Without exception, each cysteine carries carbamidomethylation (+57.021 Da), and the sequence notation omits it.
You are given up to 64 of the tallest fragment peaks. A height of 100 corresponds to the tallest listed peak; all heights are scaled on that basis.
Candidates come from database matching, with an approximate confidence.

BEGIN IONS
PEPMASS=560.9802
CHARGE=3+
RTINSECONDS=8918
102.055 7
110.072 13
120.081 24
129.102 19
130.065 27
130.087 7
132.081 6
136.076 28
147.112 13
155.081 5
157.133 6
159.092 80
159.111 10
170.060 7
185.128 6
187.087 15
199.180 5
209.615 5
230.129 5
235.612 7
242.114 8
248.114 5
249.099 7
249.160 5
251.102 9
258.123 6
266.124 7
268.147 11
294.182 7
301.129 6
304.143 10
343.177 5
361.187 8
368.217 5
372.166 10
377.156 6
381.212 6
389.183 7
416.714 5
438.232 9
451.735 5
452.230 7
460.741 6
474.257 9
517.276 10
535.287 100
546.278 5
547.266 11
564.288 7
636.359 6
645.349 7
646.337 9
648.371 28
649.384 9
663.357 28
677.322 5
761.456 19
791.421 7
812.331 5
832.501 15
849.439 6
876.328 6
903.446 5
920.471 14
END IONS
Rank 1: QHQLGVWALLPGSFK, 0.99
Modified residues: none
Formula: C80H121N21O19
Monoisotopic mass: 1679.9148 Da
Precursor mass error: +2.4 ppm
Explained intensity: 72%
Cleavages seen: 11 of 14
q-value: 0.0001
Marked peaks:
147.112: y1
294.182: y2
381.212: y3
438.232: y4
535.287: y5
268.147: y5²⁺
648.371: y6
761.456: y7
832.501: y8
266.124: b2
564.288: b5
663.357: b6
849.439: b7
920.471: b8
460.741: b8²⁺
517.276: b9²⁺
129.102: y1-H2O
130.087: y1-NH3
248.114: b2-H2O
249.099: b2-NH3
377.156: b3-NH3
546.278: b5-H2O
547.266: b5-NH3
645.349: b6-H2O
646.337: b6-NH3
416.714: b7-NH3²⁺
903.446: b8-NH3
451.735: b8-H2O²⁺
452.230: b8-NH3²⁺
155.081: internal PG
157.133: internal AL-CO
185.128: internal AL
230.129: internal WA-CO
242.114: internal PGS
258.123: internal WA
343.177: internal GVW
389.183: internal PGSF
110.072: H immonium
120.081: F immonium
159.092: W immonium

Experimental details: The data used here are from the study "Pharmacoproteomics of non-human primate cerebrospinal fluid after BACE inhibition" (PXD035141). Taxon: Macaca mulatta. Conditions of this sample: material: cerebrospinal fluid. Digestion was done with trypsin. Instrument: Q Exactive (fragmentation by HCD).